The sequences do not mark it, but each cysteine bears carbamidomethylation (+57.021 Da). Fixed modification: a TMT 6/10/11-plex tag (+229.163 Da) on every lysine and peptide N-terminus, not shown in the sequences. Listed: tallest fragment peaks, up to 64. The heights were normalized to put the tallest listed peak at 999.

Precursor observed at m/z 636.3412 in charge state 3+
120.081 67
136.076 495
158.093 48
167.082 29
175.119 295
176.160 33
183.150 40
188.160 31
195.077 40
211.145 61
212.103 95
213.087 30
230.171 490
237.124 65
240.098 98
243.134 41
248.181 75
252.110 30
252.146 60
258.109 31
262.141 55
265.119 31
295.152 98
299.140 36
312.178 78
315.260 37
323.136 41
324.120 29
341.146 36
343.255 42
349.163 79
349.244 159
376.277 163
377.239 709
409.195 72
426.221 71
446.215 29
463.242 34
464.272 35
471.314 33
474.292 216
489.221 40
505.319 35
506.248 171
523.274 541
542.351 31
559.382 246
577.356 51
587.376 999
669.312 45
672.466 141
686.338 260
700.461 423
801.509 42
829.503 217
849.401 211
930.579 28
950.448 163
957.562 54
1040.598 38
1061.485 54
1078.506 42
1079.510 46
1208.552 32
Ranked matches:
#1 FPLIEQTYYPNHR - 99%
Matched intensity: 87% | Cleavages seen: 12 of 12 | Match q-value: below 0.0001 | Protein's organism: Mus musculus | Neutral mass: 1906.002 Da | Order not fixed by the main ion series: none
Fragment annotation: 175.119 is y1 | 312.178 is y2 | 426.221 is y3 | 523.274 is y4 | 262.141 is y4++ | 686.338 is y5 | 849.401 is y6 | 950.448 is y7 | 1078.506 is y8 | 377.239 is b1 | 474.292 is b2 | 587.376 is b3 | 700.461 is b4 | 829.503 is b5 | 957.562 is b6 | 158.093 is y1-NH3 | 295.152 is y2-NH3 | 409.195 is y3-NH3 | 506.248 is y4-NH3 | 669.312 is y5-NH3 | 1061.485 is y8-NH3 | 1040.598 is b7-H2O | 349.244 is a1 | 559.382 is a3 | 672.466 is a4 | 801.509 is a5 | 183.150 is PL-CO internal | 211.145 is PL internal | 212.103 is PN internal | 237.124 is TY-CO internal | 240.098 is EQ-H2O internal | 243.134 is IE internal | 252.110 is NH internal | 258.109 is EQ internal | 265.119 is TY internal | 349.163 is PNH internal | 120.081 is imm F | 136.076 is imm Y | 230.171 is intact tag | 1079.510 is y8 13C

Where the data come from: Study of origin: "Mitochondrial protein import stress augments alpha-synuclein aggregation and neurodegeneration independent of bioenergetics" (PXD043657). Sample organism: Mus musculus. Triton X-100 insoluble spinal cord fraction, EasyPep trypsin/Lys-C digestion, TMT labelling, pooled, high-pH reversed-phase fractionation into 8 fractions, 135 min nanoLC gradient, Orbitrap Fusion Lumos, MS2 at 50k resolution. The sample: material: spinal cord, Triton X-100 insoluble fraction; extract: 0.5% Triton X-100 insoluble fraction. Proteins were subjected to digestion with trypsin. Measured on Orbitrap Fusion Lumos.